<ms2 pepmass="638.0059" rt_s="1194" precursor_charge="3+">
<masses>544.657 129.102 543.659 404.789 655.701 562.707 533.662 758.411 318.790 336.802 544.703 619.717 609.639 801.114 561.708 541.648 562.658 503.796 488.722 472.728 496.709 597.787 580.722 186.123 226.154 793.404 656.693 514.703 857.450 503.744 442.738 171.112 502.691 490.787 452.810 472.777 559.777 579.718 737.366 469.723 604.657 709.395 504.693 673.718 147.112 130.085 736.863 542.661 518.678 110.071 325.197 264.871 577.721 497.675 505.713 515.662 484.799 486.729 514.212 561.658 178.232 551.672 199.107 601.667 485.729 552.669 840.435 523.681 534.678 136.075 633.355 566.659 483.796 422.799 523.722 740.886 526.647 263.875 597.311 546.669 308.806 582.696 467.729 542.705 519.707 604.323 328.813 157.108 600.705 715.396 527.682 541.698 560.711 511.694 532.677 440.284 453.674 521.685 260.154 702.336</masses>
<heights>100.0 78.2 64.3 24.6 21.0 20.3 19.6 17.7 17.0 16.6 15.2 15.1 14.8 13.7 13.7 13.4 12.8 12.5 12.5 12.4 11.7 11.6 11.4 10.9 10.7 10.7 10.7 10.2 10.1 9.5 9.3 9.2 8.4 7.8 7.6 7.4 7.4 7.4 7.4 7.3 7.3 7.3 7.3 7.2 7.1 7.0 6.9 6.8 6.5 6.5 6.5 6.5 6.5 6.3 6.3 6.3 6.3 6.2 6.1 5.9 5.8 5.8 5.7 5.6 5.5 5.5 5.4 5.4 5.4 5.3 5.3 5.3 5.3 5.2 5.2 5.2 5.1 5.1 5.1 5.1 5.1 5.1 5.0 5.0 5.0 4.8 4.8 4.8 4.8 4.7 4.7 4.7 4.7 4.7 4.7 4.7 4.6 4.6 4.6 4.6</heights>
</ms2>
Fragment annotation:
y7 702.34
y13++ 736.86
y14++ 793.40
y15++ 857.45
y16+++ 604.32
b2 199.11
b4 440.28
a2 171.11
Imm-H 110.07
Imm-Y 136.08
y16+++ isotope 604.66
y13++ isotope 737.37
Candidate sequences: {"TPKIQVYSRHPAENGKS": "90%"}
Formula: C83H134N26O26; Intensity explained: 8%; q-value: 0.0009; Protein: Beta-2-microglobulin (B2M, P61769); Species: Homo sapiens; Precursor neutral mass: 1910.996 Da

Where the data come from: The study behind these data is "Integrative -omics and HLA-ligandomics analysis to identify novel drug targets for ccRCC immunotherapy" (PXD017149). Species: Homo sapiens. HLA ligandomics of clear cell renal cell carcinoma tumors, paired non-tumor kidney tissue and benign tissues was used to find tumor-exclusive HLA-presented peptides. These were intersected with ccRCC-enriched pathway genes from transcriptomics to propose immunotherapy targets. The sample: material: tumor tissue; clinical group: clear cell renal cell carcinoma; extract: HLA class II peptides (Tü39 and L243 immunoprecipitation). The peptides were not produced by a protease digestion step. Fragment spectra were generated by HCD and measured on LTQ Orbitrap.